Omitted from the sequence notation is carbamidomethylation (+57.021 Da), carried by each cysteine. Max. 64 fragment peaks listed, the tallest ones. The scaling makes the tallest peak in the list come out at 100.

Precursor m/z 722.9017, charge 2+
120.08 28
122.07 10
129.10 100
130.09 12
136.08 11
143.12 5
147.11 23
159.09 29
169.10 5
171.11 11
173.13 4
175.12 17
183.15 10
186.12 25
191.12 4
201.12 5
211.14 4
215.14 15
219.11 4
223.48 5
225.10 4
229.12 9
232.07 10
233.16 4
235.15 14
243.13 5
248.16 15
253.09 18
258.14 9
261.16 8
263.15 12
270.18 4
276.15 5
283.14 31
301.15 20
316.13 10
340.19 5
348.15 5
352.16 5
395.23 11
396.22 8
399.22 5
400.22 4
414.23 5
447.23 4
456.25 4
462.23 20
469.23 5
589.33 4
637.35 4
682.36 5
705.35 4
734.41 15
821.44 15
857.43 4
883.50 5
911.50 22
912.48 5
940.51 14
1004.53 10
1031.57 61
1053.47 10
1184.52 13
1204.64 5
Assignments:
147.11 y(1) +K
248.16 y(2) +T
395.23 y(3) +F
637.35 y(5) +EL
734.41 y(6) +P
821.44 y(7) +S
1031.57 y(9) +PI
229.12 b(2) +IN(+0.98)
414.23 b(4) +GK
129.10 y(1)-H2O
130.09 y(1)-NH3
396.22 b(4)-H2O
201.12 a(2)
258.14 a(3)
301.15 int(N(+0.98)GK)
340.19 int(PEL)
120.08 immonium F
Peptide candidates: {"IN(+0.98)GKPISPELFTK": "secure"}
Elemental formula: C67H109N15O20
Matched intensity: 44%
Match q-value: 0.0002
From protein: Folylpolyglutamate synthase, mitochondrial (Fpgs, P48760)
Residues: 142-154
Order not shown by the fragments: I1-N2, G3-K4, P5-I6, E9-L10

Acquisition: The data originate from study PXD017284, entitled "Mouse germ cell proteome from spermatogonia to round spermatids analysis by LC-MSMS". The material is from Mus musculus. The sample was digested using trypsin. MS instrument: Q Exactive HF | fragmentation: HCD.